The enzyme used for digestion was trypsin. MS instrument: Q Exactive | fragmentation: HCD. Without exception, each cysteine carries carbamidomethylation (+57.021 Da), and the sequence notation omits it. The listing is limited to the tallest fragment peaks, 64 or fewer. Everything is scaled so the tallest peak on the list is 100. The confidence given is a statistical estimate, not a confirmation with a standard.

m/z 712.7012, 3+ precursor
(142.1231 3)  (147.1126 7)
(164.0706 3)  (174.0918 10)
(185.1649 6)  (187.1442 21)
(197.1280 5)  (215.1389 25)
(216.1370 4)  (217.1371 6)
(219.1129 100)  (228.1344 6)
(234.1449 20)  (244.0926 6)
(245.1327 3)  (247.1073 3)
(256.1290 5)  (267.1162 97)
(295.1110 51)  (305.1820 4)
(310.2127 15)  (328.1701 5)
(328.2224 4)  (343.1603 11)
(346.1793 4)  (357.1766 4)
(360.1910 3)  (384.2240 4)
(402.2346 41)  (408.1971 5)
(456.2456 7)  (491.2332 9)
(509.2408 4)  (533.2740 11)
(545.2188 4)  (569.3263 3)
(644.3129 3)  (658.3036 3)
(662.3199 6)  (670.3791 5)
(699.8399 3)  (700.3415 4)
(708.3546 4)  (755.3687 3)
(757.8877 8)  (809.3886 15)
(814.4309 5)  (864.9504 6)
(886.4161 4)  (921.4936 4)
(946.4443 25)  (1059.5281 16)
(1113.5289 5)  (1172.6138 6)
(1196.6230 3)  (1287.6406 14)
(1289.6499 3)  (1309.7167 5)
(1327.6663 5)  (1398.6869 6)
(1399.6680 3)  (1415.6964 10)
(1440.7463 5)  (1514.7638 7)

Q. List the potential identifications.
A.
1. YMLTIVQDILHFEMPASK	99%

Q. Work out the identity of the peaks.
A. 147.1126 (y1) | 187.1442 (int. LT-CO) | 197.1280 (int. LT-H2O) | 215.1389 (int. LT) | 216.1370 (y2-H2O) | 217.1371 (int. ML-CO) | 228.1344 (int. VQ) | 234.1449 (y2) | 244.0926 (int. QD) | 245.1327 (int. ML) | 256.1290 (int. PAS) | 267.1162 (a2) | 295.1110 (b2) | 305.1820 (y3) | 310.2127 (int. LTI-H2O) | 328.1701 (int. MLT-H2O) | 328.2224 (int. LTI) | 343.1603 (int. VQD) | 346.1793 (int. MLT) | 357.1766 (int. QDI) | 384.2240 (y4-H2O) | 402.2346 (y4) | 408.1971 (b3) | 456.2456 (int. IVQD) | 491.2332 (b4-H2O) | 509.2408 (b4) | 533.2740 (y5) | 545.2188 (int. HFEM) | 662.3199 (y6) | 699.8399 (y12-NH3 2+) | 700.3415 (y12-NH3 2+ 13C) | 708.3546 (y12 2+) | 757.8877 (y13 2+) | 809.3886 (y7) | 814.4309 (y14 2+) | 864.9504 (y15 2+) | 921.4936 (y16 2+) | 946.4443 (y8) | 1059.5281 (y9) | 1172.6138 (y10) | 1287.6406 (y11) | 1415.6964 (y12) | 1514.7638 (y13)

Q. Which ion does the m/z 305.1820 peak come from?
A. The annotation at m/z 305.1820 is y3, which stands for the last 3 residues (ASK), charge 1+.

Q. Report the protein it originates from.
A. Microsomal triglyceride transfer protein large subunit (Mttp, D4A1W8), residues 574 to 591.

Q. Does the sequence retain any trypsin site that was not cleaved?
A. It has none.